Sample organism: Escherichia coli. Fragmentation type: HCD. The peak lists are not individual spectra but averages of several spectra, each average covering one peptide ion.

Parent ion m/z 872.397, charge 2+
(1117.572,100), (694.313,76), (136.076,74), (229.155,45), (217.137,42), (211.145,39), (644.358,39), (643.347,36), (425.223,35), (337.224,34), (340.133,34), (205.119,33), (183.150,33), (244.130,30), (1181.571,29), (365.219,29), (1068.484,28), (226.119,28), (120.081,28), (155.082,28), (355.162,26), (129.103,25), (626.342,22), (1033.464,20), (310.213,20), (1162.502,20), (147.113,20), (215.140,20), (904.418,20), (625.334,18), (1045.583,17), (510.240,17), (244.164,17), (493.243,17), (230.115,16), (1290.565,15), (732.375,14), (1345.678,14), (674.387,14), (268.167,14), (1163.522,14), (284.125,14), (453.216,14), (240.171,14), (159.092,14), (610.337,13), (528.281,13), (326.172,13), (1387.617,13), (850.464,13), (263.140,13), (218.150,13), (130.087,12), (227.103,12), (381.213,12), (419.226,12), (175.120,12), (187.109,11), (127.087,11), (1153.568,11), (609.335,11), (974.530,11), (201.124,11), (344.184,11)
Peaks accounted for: imm. F 120.081, y1-H2O 129.103, y1-NH3 130.087, imm. Y 136.076, y1 147.113, y2-NH3 201.124, y2 218.150, internal PGA 226.119, internal LPG 268.167, internal N(deam)LP 326.172, internal PGAE 355.162, y3 381.213, b5-H2O 493.243, y4 528.281, y13²⁺ 694.313, y6 732.375, y8 904.418, y9 1033.464, y10 1162.502, y10+i 1163.522, y12 1290.565, y13 1387.617
Candidate: QN(deam)LPGAEEGDGFFYAK (confidence 99%)
Calculated monoisotopic mass: 1742.7788 Da
Matched intensity: 34%
From protein: Ribosomal RNA small subunit methyltransferase B (rsmB, P36929)